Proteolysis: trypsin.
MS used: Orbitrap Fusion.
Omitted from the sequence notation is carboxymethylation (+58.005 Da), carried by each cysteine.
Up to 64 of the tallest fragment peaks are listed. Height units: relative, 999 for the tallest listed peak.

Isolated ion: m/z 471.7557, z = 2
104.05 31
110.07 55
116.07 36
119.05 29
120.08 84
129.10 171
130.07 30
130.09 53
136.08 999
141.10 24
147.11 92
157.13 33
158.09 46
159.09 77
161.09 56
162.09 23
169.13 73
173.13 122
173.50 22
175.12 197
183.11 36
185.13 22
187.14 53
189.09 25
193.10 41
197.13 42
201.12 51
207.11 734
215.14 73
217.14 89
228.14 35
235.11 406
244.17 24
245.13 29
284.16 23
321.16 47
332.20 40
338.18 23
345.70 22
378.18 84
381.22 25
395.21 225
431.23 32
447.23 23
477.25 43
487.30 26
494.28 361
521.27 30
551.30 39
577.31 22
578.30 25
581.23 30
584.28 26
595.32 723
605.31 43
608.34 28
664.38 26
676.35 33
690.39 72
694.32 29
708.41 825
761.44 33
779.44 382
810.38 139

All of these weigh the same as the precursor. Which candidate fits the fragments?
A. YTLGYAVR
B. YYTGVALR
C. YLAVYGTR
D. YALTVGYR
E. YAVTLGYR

It's D: YALTVGYR. Tally of matched b and y ions: 2 for A, 2 for B, 3 for C, 8 for D and 6 for E.

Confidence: high
Fragment assignments:
136.08	imm Y
157.13	int. AL-CO
158.09	y1-NH3
173.13	int. TV-CO
175.12	y1
183.11	int. TV-H2O
185.13	int. AL
187.14	int. LT-CO
197.13	int. LT-H2O
201.12	int. TV
207.11	a2
215.14	int. LT
235.11	b2
321.16	y2-NH3
338.18	y2
345.70	y6-H2O^2+
378.18	y3-NH3
381.22	y7-H2O^2+
395.21	y3
431.23	b4-H2O
477.25	y4-NH3
494.28	y4
577.31	y5-H2O
595.32	y5
690.39	y6-H2O
708.41	y6
761.44	y7-H2O
779.44	y7